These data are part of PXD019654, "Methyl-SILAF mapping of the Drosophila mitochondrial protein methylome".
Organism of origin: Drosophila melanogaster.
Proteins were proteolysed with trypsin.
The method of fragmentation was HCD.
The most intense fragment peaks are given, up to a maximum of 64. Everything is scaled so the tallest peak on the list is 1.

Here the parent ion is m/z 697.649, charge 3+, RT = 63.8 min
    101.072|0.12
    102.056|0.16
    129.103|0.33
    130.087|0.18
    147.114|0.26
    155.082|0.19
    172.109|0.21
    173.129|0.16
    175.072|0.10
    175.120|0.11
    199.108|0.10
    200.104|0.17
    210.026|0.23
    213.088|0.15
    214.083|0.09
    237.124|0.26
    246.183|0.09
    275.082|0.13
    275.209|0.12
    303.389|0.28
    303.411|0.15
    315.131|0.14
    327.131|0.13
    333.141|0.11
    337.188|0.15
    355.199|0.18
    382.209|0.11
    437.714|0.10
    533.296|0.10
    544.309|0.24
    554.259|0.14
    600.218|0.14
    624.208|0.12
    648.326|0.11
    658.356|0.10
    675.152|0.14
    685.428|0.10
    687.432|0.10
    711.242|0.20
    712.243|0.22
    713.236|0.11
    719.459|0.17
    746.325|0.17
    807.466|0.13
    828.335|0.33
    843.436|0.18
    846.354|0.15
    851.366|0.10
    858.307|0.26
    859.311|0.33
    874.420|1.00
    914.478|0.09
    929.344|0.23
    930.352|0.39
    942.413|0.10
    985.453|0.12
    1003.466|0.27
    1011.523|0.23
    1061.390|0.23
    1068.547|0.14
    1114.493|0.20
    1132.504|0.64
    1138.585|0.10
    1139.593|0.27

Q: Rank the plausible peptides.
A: QATVGDC(+57.02)NIEEPEDEEKK
Confidence in the match: 99%

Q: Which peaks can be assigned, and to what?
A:
| m/z | ion |
|---|---|
| 101.072 | a1 |
| 102.056 | imm E |
| 129.103 | y1-H2O |
| 130.087 | y1-NH3 |
| 147.114 | y1 |
| 172.109 | a2 |
| 200.104 | b2 |
| 275.209 | y2 |
| 382.209 | b4-H2O |
| 437.714 | y7++ |
| 533.296 | y4 |
| 554.259 | b6-H2O |
| 600.218 | int PEDEE |
| 648.326 | y5 |
| 828.335 | b8-H2O |
| 846.354 | b8 |
| 874.420 | y7 |
| 942.413 | b9-NH3 |
| 985.453 | y8-H2O |
| 1003.466 | y8 |
| 1114.493 | y9-H2O |
| 1132.504 | y9 |

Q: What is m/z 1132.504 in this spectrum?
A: Identity of m/z 1132.504: y9 - the last 9 residues (EEPEDEEKK), charge 1+.

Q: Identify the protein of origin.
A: Acyl-CoA binding protein 6, isoform A (Acbp6, Q9VS21), residues 32 to 49.